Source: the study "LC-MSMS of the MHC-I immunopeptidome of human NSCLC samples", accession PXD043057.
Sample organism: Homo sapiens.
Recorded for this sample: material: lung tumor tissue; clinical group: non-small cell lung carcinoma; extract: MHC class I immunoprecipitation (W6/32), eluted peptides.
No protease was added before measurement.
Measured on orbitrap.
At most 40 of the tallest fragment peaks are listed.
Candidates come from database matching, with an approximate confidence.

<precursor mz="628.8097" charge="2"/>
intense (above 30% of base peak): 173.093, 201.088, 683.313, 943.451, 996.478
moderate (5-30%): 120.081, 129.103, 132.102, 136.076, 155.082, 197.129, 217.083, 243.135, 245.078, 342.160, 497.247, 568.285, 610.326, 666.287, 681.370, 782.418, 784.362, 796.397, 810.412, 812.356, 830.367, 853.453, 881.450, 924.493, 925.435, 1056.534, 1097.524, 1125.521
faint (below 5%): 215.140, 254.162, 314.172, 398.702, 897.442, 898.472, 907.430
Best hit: AELPRNEADEL
Estimated probability: 99%
Monoisotopic mass: 1255.6044 Da
Intensity explained: 77%
Cleavages seen: 7 of 10
From protein: Apolipoprotein L1 (APOL1, O14791)
Protein positions: 101-111
Measured neutral mass: 1255.605 Da
Order not shown by the fragments: A1-E2, P4-N6
Identified fragments:
* 132.102 = y1
* 173.093 = a2
* 201.088 = b2
* 217.083 = int DE-CO
* 243.135 = y2-H2O
* 245.078 = int DE
* 254.162 = int PR
* 314.172 = b3
* 497.247 = int PRNE
* 568.285 = int PRNEA
* 681.370 = b6
* 683.313 = int PRNEAD
* 782.418 = a7
* 810.412 = b7
* 853.453 = a8
* 881.450 = b8
* 925.435 = y8-H2O
* 943.451 = y8
* 996.478 = b9
* 1056.534 = y9
* 1097.524 = a10
* 1125.521 = b10